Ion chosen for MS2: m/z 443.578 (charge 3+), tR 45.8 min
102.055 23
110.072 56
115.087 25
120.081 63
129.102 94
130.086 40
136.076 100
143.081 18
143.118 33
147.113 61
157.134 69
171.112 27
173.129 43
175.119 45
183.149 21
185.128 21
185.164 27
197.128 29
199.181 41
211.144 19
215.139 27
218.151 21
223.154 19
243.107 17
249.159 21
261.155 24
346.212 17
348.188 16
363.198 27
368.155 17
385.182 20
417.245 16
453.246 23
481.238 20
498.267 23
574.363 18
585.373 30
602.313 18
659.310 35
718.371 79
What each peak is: 115.09 = a2; 129.10 = y1-H2O; 130.09 = y1-NH3; 143.08 = b2; 147.11 = y1; 218.15 = y2; 243.11 = int(AGN); 346.21 = y4; 368.16 = b5-NH3; 385.18 = b5; 481.24 = b6-NH3; 498.27 = b6; 718.37 = y8
Matches:
* AAAGNIIPSSTGAAK	0.99
Theoretical neutral mass: 1327.7096 Da
Bonds covered: 7 of 14
Measured neutral mass: 1327.712 Da
Order taken from the database: A3-N5, P8-T11, G12-A13

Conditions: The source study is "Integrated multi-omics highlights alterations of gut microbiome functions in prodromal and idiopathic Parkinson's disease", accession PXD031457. Conditions of this sample: organism: human gut metagenome; material: feces. Peptides were produced with trypsin as the protease. Note that the instrument was Q Exactive HF.